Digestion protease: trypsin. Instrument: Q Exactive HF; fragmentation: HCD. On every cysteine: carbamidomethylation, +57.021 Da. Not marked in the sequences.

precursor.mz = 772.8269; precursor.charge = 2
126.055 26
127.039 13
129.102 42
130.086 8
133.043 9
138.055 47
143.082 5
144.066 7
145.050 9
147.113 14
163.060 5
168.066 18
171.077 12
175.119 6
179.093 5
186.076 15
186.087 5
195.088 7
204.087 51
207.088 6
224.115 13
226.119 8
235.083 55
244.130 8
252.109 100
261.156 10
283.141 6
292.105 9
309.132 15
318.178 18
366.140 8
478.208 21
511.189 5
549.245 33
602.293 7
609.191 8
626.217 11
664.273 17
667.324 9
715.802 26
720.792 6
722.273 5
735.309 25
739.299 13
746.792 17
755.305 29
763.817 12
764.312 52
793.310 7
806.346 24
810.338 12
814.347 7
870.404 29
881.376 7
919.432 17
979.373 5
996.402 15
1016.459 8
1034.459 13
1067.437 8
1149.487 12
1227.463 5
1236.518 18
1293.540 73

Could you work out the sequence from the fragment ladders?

The neutral mass is 1543.639 Da for the 2+ precursor at m/z 772.8269.

Starting from water plus a proton (19.018), the y series reads from the C-terminus:
y1 147.113: +128.095 = K
y2 261.156: +114.043 = N
y3 318.178: +57.022 = G
y4 478.208: +160.030 = C(+57.02)
y5 549.245: +71.037 = A
y6 664.273: +115.028 = D
y7 735.309: +71.036 = A
y8 806.346: +71.037 = A
y9 919.432: +113.086 = L/I
y10 1034.459: +115.027 = D
y11 1149.487: +115.028 = D
y12 1236.518: +87.031 = S
y13 1293.540: +57.022 = G
Remaining mass between the last y ion and MH+: 251.11 = a mass that would fit H + N

b series, read from the N-terminus, beginning at a proton (1.007):
b2 252.109: +251.102 = a mass that would fit H + N
b3 309.132: +57.023 = G
b5 511.189: +202.057 = a mass that would fit D + S
b6 626.217: +115.028 = D
b7 739.299: +113.082 = L/I
b8 810.338: +71.039 = A
b9 881.376: +71.038 = A
b10 996.402: +115.026 = D
b11 1067.437: +71.035 = A
b12 1227.463: +160.026 = C(+57.02)
Final b -> MH+ less water: 299.17 = a mass that would fit L/I + W

Putting the steps together: {251.102}GSDDLAADACGNK. This is not a full sequence. Any L could be I.

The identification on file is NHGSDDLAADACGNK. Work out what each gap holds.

The gap of 251.102 is NH, calculated 251.102.
Whole peptide: calculated 1543.632 Da, measured 1543.639.

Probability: 99%
Ions assigned: 147.113 is y1, 261.156 is y2, 318.178 is y3, 478.208 is y4, 549.245 is y5, 664.273 is y6, 735.309 is y7, 806.346 is y8, 919.432 is y9, 1034.459 is y10, 1149.487 is y11, 1236.518 is y12, 1293.540 is y13, 715.802 is y14^2+, 252.109 is b2, 309.132 is b3, 511.189 is b5, 626.217 is b6, 739.299 is b7, 810.338 is b8, 881.376 is b9, 996.402 is b10, 1067.437 is b11, 1227.463 is b12, 129.102 is y1-H2O, 130.086 is y1-NH3, 244.130 is y2-NH3, 235.083 is b2-NH3, 292.105 is b3-NH3, 609.191 is b6-NH3, 722.273 is b7-NH3, 793.310 is b8-NH3, 979.373 is b10-NH3, 224.115 is a2, 763.817 is precursor-H2O^2+, 764.312 is precursor-NH3^2+, 143.082 is internal AA, 195.088 is internal HG, 133.043 is imm(C(cam))